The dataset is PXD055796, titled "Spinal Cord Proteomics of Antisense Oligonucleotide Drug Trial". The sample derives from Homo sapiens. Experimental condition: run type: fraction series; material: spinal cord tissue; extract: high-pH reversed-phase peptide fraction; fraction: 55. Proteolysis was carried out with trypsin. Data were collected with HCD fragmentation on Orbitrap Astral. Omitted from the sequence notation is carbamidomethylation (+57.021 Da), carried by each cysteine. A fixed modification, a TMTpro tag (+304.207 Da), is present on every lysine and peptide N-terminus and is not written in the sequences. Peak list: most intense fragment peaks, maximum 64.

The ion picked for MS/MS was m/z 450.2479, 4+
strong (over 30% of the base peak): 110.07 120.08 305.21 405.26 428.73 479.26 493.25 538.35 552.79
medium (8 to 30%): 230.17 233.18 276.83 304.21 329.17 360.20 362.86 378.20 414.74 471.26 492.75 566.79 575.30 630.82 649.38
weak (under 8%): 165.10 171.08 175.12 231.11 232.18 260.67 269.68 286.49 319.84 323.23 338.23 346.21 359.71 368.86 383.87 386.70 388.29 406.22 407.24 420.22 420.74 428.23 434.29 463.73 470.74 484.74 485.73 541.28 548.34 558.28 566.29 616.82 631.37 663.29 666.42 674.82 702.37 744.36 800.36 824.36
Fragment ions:
* 538.35 = y2
* 269.68 = y2++
* 666.42 = y3
* 407.24 = y4++
* 360.20 = b3++
* 428.73 = b4++
* 493.25 = b5++
* 329.17 = b5+++
* 566.79 = b6++
* 378.20 = b6+++
* 630.82 = b7++
* 434.29 = y1-NH3
* 260.67 = y2-H2O++
* 649.38 = y3-NH3
* 702.37 = b3-NH3
* 420.22 = b4-NH3++
* 484.74 = b5-NH3++
* 558.28 = b6-NH3++
* 110.07 = imm H
* 120.08 = imm F
* 305.21 = tag ion
Sequence: EREHEFQSK (confidence 90%)
Modified residues: only the fixed ones | Chemical formula: C66[13C]14H126N18[15N]4O24 | Precursor error: -2.3 ppm | Bond coverage: 5 of 8 | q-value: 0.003 | Protein: V-type proton ATPase subunit G 2 (ATP6V1G2, O95670) | Taxon: Homo sapiens | Neutral mass: 1796.962 Da | Order not shown by the fragments: E1-E3, S8-K9